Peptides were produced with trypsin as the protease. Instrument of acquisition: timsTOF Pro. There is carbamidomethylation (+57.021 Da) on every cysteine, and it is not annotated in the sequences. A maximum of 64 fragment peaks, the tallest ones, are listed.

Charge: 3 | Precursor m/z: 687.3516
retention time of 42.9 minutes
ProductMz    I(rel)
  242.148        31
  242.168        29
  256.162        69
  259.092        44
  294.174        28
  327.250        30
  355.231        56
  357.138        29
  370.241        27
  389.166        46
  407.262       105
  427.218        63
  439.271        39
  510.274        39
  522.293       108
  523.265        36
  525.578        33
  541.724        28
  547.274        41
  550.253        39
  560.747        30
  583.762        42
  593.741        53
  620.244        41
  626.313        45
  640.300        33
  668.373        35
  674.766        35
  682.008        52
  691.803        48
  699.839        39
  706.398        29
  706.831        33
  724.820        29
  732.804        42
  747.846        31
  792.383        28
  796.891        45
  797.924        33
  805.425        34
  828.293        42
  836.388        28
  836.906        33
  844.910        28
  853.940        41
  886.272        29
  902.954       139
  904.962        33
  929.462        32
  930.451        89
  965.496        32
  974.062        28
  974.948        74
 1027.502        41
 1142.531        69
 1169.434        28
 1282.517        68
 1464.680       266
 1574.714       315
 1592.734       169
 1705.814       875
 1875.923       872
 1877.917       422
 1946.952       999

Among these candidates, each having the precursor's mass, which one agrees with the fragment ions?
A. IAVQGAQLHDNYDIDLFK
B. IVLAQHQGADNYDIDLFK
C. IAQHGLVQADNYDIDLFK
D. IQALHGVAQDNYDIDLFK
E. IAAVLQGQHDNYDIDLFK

Answer: E (IAAVLQGQHDNYDIDLFK).

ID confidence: 0.99
Peak labels: 242.148 = int(LQ) | 256.162 = b3 | 355.231 = b4 | 407.262 = y3 | 522.293 = y4 | 640.300 = y10^2+ | 844.910 = y14-NH3^2+ | 902.954 = y15^2+ | 929.462 = y16-H2O^2+ | 1027.502 = y8 | 1142.531 = y9 | 1464.680 = y12 | 1574.714 = y13-H2O | 1592.734 = y13 | 1705.814 = y14 | 1875.923 = y16 | 1946.952 = y17